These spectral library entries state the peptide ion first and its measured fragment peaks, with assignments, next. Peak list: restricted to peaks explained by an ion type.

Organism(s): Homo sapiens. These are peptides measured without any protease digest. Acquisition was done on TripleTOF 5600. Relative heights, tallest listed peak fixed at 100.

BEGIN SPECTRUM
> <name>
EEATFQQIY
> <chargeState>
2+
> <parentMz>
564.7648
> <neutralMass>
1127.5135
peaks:
    mz:86.098 int:100.0 imm(L/I)
    mz:101.071 int:38.4 imm(Q)
    mz:120.080 int:26.9 imm(F)
    mz:136.076 int:36.4 imm(Y)
    mz:182.081 int:94.2 y1
    mz:241.081 int:22.9 b2-H2O
    mz:249.122 int:17.0 int TF
    mz:259.091 int:24.5 b2
    mz:276.132 int:33.2 int FQ
    mz:295.168 int:17.4 y2
    mz:312.122 int:15.9 b3-H2O
    mz:377.183 int:12.0 int TFQ
    mz:413.168 int:63.2 b4-H2O
    mz:431.175 int:19.1 b4
    mz:560.235 int:22.6 b5-H2O
    mz:816.360 int:14.2 b7-H2O
    mz:817.351 int:17.2 b7-NH3
    mz:834.366 int:33.7 b7
END SPECTRUM
Chance of being right: 0.99

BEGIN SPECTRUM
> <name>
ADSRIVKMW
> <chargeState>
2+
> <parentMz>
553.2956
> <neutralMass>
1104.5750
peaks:
    mz:205.098 int:58.2 y1
    mz:336.138 int:37.5 y2
    mz:430.211 int:23.0 b4
    mz:442.244 int:31.5 b8-H2O(2+)
    mz:464.233 int:20.8 y3
    mz:642.354 int:38.2 b6
    mz:770.457 int:40.2 b7
    mz:919.500 int:100.0 y7
END SPECTRUM
Chance of being right: 0.98

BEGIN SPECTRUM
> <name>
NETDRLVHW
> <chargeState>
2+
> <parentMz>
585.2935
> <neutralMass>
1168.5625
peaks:
    mz:110.073 int:100.0 imm(H)
    mz:159.091 int:42.8 imm(W)
    mz:205.095 int:30.7 y1
    mz:342.159 int:33.9 y2
    mz:599.239 int:33.2 b5-NH3
    mz:616.264 int:58.9 b5
    mz:729.356 int:26.6 b6
    mz:800.427 int:88.6 a7
    mz:825.436 int:27.6 y6
    mz:828.426 int:78.2 b7
    mz:926.487 int:28.7 y7
    mz:948.466 int:28.9 b8-NH3
    mz:965.471 int:76.2 b8
END SPECTRUM
Chance of being right: 0.99

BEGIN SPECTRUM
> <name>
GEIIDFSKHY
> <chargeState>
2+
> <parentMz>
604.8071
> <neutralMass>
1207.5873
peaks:
    mz:86.095 int:23.6 imm(L/I)
    mz:159.074 int:16.7 a2
    mz:300.158 int:39.3 b3
    mz:319.139 int:42.4 y2
    mz:681.328 int:12.8 y5
    mz:796.358 int:32.6 y6
    mz:909.438 int:36.3 y7
    mz:1022.526 int:32.6 y8
    mz:1027.519 int:13.0 b9
    mz:1208.597 int:100.0 precursor
END SPECTRUM
Chance of being right: 0.99